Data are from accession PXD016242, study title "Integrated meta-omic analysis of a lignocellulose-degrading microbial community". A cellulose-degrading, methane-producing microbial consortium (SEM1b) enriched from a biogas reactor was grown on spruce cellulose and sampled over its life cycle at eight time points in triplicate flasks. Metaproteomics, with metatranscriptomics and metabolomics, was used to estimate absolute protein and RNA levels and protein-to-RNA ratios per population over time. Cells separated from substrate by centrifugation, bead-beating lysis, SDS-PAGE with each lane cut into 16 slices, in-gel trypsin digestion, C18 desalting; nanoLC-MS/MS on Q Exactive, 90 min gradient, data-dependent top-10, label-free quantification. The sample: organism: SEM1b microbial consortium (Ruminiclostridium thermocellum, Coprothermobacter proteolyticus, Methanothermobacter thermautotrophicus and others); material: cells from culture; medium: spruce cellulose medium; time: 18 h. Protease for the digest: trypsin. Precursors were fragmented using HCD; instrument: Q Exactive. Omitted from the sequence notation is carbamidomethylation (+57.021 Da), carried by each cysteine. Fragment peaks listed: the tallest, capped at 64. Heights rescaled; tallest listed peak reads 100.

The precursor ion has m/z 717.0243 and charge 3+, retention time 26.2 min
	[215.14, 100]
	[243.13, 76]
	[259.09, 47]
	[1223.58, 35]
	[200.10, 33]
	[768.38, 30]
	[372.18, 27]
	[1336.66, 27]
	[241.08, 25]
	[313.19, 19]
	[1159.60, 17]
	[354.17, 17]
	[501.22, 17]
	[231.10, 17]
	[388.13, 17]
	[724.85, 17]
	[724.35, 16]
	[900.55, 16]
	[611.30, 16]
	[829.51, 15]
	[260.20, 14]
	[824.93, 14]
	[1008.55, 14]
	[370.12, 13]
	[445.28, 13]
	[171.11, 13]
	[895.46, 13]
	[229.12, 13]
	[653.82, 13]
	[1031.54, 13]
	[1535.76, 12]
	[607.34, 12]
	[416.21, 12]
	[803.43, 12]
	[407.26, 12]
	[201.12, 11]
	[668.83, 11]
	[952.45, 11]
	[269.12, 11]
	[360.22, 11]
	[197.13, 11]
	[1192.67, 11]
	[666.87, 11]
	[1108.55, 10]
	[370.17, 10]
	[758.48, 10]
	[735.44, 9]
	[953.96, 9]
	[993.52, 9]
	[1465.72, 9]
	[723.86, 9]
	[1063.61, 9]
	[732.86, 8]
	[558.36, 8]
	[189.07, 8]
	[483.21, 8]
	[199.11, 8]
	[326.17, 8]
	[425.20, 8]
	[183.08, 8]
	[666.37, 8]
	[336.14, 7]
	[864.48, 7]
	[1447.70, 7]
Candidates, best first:
* IEEEIAQLDDEEKAEFLK, near certain, 99%
Modifications: none
Chemical formula: C94H149N21O36
Calculated monoisotopic mass: 2148.0474 Da
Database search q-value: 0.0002
Stretches of unproven order: I1-E2, A14-E15, L17-K18
Interpreted peaks: 200.10 = AQ internal, 201.12 = LD-CO internal, 215.14 = a2, 229.12 = LD internal, 231.10 = EE-CO internal, 241.08 = EE-H2O internal, 243.13 = b2, 259.09 = EE internal, 260.20 = y2, 313.19 = IAQ internal, 354.17 = b3-H2O, 370.12 = EEE-H2O internal, 372.18 = b3, 388.13 = EEE internal, 407.26 = y3, 483.21 = b4-H2O, 501.22 = b4, 607.34 = y5, 668.83 = y11++, 723.86 = y12-H2O++, 724.35 = y12-NH3++, 724.85 = y12-NH3++ M+1, 732.86 = y12++, 735.44 = y6, 768.38 = y13++, 824.93 = y14++, 864.48 = y7, 953.96 = y16++, 993.52 = y8, 1108.55 = y9, 1223.58 = y10, 1336.66 = y11, 1447.70 = y12-NH3, 1535.76 = y13